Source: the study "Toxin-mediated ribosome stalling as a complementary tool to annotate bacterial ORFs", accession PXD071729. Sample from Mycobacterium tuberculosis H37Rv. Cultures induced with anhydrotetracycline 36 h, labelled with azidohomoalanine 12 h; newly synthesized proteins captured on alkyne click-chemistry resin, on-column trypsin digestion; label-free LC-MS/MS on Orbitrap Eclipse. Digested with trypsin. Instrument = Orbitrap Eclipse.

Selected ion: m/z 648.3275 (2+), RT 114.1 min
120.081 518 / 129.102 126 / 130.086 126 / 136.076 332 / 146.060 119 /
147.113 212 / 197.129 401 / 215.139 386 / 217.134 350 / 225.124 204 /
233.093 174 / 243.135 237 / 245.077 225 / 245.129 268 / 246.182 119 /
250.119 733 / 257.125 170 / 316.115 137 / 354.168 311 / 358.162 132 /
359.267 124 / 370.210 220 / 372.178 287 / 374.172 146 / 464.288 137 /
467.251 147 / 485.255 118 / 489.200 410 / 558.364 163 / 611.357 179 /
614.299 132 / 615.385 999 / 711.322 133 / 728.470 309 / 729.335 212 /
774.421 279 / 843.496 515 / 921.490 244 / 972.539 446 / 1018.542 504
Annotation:
mz,ion
147.113,y1 +K
464.288,y4 +GFL
611.357,y5 +F
774.421,y6 +Y
921.490,y7 +F
1018.542,y8 +P
129.102,y1-H2O
130.086,y1-NH3
250.119,a2
120.081,Imm-F
136.076,Imm-Y
Candidate peptides:
- NYPFYFGFLK | very strong, 99%
Mods: none | Matched intensity: 31% | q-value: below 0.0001 | Protein: Probable fatty acid methyltransferase Rv3720 (Rv3720, O69687) | Location: 280-289 | Organism: Mycobacterium tuberculosis | Order not fixed by the main ion series: N1-Y2, G7-L9
Looks chimeric with: EIELEDPFEDLGAQLVK [z=3] - b2 243.135, y2 246.182, y3 359.267, b3 372.178, y5 558.364, y6 615.385, y7 728.470, b6 729.335, y8 843.496, y9 972.539